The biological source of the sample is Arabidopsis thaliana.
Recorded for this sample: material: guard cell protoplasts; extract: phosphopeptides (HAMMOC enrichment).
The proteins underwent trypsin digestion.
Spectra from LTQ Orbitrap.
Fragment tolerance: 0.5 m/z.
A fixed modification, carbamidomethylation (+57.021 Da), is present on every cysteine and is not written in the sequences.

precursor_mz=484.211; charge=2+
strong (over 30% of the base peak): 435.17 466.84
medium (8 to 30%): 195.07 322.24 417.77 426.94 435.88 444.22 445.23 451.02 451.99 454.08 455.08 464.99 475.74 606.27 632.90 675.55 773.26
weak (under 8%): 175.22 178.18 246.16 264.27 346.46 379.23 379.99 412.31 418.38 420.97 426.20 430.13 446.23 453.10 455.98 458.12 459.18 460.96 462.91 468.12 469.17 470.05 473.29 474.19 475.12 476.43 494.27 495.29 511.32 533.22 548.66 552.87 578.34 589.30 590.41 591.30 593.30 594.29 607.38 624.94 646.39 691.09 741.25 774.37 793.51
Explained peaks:
mz,ion
322.24,y2
606.27,y5
773.26,y6
195.07,b2
533.22,b5
589.30,y5-NH3
590.41,y5-NH3 isotope
607.38,y5 isotope
774.37,y6 isotope
Peptide: GHS[+79.9663]GNLFR, probability 0.99
Elemental formula: C38H59N14O14P; Theoretical neutral mass: 966.4073 Da